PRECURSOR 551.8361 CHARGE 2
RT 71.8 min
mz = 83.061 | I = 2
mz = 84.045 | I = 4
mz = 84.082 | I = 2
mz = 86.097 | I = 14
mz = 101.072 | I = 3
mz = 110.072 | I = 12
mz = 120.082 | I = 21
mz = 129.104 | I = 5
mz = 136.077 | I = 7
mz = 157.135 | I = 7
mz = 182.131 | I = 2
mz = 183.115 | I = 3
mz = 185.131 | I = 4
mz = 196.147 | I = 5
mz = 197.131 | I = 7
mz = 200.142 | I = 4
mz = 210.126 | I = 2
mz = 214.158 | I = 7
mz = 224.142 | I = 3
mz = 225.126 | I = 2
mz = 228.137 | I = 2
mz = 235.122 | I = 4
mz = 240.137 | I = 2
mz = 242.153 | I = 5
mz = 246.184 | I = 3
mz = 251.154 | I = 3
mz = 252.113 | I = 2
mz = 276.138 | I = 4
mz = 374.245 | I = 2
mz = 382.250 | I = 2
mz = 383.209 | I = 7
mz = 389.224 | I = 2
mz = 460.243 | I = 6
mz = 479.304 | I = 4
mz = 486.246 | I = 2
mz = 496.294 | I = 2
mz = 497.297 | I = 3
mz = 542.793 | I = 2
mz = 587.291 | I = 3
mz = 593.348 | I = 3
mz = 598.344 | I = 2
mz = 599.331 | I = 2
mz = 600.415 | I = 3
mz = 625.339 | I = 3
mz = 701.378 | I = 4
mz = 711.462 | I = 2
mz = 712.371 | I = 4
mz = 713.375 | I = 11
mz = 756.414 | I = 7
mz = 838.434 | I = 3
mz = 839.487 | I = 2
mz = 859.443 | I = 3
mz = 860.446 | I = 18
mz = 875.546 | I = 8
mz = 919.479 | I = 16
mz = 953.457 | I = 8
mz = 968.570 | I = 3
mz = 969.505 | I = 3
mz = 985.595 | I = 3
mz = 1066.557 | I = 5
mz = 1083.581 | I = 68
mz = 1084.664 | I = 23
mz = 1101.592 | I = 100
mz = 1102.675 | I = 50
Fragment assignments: 246.18 [y2 +KV], 374.25 [y3 +Q], 600.42 [y5 +LI], 875.55 [y7 +FQ], 228.14 [b2 +QV], 985.60 [b8], 210.13 [b2-H2O], 598.34 [b5-H2O], 599.33 [b5-NH3], 839.49 [b7-H2O], 968.57 [b8-NH3], 101.07 [a1], 200.14 [a2], 1102.68 [precursor], 84.05 [immonium Q-NH3], 84.08 [immonium K-NH3], 86.10 [immonium L/I], 120.08 [immonium F]
Proposed peptides:
1. QVFQLIQKV | 90%
Modified residues: none
Chemical formula: C52H87N13O13
Monoisotopic mass: 1101.6546 Da
Share of listed intensity explained: 24%
Cleavages seen: 5 of 8
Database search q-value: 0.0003
Protein match: Importin-13 (IPO13, O94829)
Observed mass: 1101.658 Da
Apparently also in the isolation window: QLFSEIHNL (2+), giving 242.15 [b2], 383.21 [y3], 389.22 [b3], 496.29 [y4], 625.34 [y5], 712.37 [y6], 859.44 [y7]

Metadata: Sample origin: Homo sapiens. Sample conditions: run type: fraction series; strain: SK-N-MC expressing HLA-A*02:01; material: cells; health: Ewing sarcoma; treatment: untreated; extract: HLA class I peptides (bb7.2 immunoprecipitation); fraction: 6. The peptides under study were measured in the absence of a protease digestion step. Data were collected on Orbitrap Fusion.